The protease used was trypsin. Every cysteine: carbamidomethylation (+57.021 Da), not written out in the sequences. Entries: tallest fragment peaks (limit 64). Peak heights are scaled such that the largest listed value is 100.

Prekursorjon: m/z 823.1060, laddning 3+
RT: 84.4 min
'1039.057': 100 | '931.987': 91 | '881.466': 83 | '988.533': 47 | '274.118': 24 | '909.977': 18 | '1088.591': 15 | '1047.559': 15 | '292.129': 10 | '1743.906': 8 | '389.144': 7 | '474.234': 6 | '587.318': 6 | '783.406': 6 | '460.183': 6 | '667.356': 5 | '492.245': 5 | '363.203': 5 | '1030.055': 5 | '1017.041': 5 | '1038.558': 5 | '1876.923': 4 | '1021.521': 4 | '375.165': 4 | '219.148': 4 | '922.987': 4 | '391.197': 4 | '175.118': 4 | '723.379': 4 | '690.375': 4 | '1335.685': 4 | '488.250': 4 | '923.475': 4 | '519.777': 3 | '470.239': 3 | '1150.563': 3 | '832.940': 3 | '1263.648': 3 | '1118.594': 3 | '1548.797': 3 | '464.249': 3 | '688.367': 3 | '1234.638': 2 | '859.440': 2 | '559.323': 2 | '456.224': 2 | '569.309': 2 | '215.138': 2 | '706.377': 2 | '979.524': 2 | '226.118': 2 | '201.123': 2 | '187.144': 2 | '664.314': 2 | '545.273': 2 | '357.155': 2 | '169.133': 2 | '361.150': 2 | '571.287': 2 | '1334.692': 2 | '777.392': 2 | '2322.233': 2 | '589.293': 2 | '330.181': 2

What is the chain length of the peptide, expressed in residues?
The peptide has 23 residues.

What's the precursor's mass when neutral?
It comes to 2466.296 Da, via (m/z − 1.00728) × 3.

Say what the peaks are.
* 175.118 = y1
* 667.356 = y5
* 519.777 = y9^2+
* 690.375 = y12^2+
* 783.406 = y14^2+
* 832.940 = y15^2+
* 881.466 = y16^2+
* 931.987 = y17^2+
* 988.533 = y18^2+
* 1039.057 = y19^2+
* 1088.591 = y20^2+
* 292.129 = b3
* 391.197 = b4
* 492.245 = b5
* 706.377 = b7
* 1021.521 = y9-NH3
* 1150.563 = y10-NH3
* 1263.648 = y11-NH3
* 1743.906 = y16-H2O
* 922.987 = y17-H2O^2+
* 923.475 = y17-NH3^2+
* 979.524 = y18-H2O^2+
* 1030.055 = y19-H2O^2+
* 274.118 = b3-H2O
* 474.234 = b5-H2O
* 587.318 = b6-H2O
* 688.367 = b7-H2O
* 363.203 = a4
* 464.249 = a5
* 187.144 = int. TI-CO
* 201.123 = int. VT
* 215.138 = int. TI

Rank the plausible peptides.
GSFVTITPVGEVLEGASRPTFFR - very high
Probable co-eluting peptide: YLPGQYVSVQVLAPQVGYLQSR/3 at m/z 822.45, with y6 723.379, y9 1047.559, y10 1118.594, b11 1234.638